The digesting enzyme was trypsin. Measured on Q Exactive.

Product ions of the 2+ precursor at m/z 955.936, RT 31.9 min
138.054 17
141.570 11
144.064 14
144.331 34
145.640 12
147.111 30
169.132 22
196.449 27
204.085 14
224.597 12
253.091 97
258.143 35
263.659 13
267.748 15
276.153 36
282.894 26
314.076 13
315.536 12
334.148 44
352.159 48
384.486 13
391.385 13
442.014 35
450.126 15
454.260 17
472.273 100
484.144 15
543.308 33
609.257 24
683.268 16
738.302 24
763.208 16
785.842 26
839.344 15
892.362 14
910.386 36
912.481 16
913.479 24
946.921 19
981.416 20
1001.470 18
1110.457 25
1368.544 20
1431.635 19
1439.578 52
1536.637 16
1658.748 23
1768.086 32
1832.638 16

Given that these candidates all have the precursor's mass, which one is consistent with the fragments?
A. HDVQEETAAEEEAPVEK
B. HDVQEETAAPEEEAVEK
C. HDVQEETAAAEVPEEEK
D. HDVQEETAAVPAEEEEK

A

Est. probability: 99%
Fragment ions: 147.111 -> y(1) | 253.091 -> b(2) | 258.143 -> y(2)-H2O | 276.153 -> y(2) | 334.148 -> b(3)-H2O | 352.159 -> b(3) | 454.260 -> y(4)-H2O | 472.273 -> y(4) | 543.308 -> y(5) | 609.257 -> b(5) | 738.302 -> b(6) | 839.344 -> b(7) | 892.362 -> b(8)-H2O | 910.386 -> b(8) | 946.921 -> precursor-H2O++ | 981.416 -> b(9) | 1001.470 -> y(9) | 1110.457 -> b(10) | 1368.544 -> b(12) | 1431.635 -> y(13) | 1439.578 -> b(13) | 1536.637 -> b(14) | 1658.748 -> y(15)